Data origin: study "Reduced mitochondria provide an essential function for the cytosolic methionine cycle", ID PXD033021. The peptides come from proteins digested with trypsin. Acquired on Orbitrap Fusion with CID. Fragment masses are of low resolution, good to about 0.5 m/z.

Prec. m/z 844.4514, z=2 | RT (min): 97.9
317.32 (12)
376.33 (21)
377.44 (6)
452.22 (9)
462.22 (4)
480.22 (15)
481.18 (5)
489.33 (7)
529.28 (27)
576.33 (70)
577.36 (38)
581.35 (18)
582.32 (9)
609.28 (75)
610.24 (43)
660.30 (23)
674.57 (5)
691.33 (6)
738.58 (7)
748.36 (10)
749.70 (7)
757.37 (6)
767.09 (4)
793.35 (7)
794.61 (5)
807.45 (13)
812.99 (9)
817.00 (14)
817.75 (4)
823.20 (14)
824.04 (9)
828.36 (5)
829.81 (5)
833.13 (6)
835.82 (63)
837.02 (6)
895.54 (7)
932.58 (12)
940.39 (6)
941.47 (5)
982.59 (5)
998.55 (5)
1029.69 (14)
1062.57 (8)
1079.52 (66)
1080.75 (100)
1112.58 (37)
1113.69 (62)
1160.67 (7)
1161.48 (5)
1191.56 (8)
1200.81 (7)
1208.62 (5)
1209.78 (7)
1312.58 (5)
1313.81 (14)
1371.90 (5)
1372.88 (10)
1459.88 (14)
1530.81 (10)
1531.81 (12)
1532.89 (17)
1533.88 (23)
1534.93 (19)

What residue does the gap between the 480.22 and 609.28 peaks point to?
Peak-to-peak difference 129.06; matches glutamate (E), residue mass 129.04.

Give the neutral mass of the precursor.
Neutral mass: 1686.888 Da; formula: (m/z − 1.00728) × 2.

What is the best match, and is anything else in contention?
(tmt)-SYEPSFGDSLK(tmt) (confidence 99%)

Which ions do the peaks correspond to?
376.33 (y1), 489.33 (y2), 576.33 (y3), 691.33 (y4), 748.36 (y5), 895.54 (y6), 982.59 (y7), 1079.52 (y8), 1208.62 (y9), 317.32 (b1), 480.22 (b2), 609.28 (b3), 793.35 (b5), 940.39 (b6), 1112.58 (b8), 1312.58 (b10), 1062.57 (y8-NH3), 1191.56 (y9-NH3), 462.22 (b2-H2O), 452.22 (a2), 581.35 (a3), 835.82 (precursor-H2O²⁺), 377.44 (y1+i), 481.18 (b2+i)

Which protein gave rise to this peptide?
PUB domain-containing protein (PAPYR_6778, A0ABQ8UED5), residues 148 to 158.

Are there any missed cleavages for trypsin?
Missed sites: 0.